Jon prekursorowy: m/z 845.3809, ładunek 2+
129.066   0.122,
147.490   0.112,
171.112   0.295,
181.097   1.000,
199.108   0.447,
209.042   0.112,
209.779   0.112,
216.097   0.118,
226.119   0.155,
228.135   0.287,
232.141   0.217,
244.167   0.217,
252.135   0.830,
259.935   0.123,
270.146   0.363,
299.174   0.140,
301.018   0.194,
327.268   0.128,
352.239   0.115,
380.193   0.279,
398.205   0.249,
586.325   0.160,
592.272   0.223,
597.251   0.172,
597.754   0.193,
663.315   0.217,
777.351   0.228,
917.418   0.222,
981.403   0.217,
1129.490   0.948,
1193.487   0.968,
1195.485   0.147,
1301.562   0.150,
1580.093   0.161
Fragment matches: 129.066 [b2], 216.097 [int(ASG)], 228.135 [b3], 232.141 [y2], 252.135 [int(PTA-H2O)], 270.146 [int(PTA)], 592.272 [y6], 597.251 [y12++], 597.754 [y12++ isotope], 663.315 [y7], 777.351 [y8], 981.403 [y10], 1129.490 [y12-CH4SO], 1193.487 [y12]
Leading candidate: GAVPTAPDGM[+15.9949]NASGSEGR (probable, 90%)
Modified residues: oxidation on M10
Elemental formula: C66H108N22O28S
From protein: Peptidoglycan-associated protein (pal, A0A0K2GHI3)
Position in protein: 49-66
Measured neutral mass: 1688.747 Da
Specificity: one end was not made by the enzyme
Residues whose order the peaks leave open: G1-A2, P4-A6, P7-D8, G9-M10, S13-E16, G17-R18

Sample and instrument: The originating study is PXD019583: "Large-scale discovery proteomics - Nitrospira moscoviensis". The sample originates from Nitrospira moscoviensis. Conditions of this sample: strain: M-1; genome: NZ_CP011801.1; material: cells; medium: NOB mineral salts medium with nitrite; setting: membrane bioreactor, steady state; extract: membrane protein fraction (DDM solubilised). The proteins underwent trypsin digestion. Mass spectrometer: Q Exactive.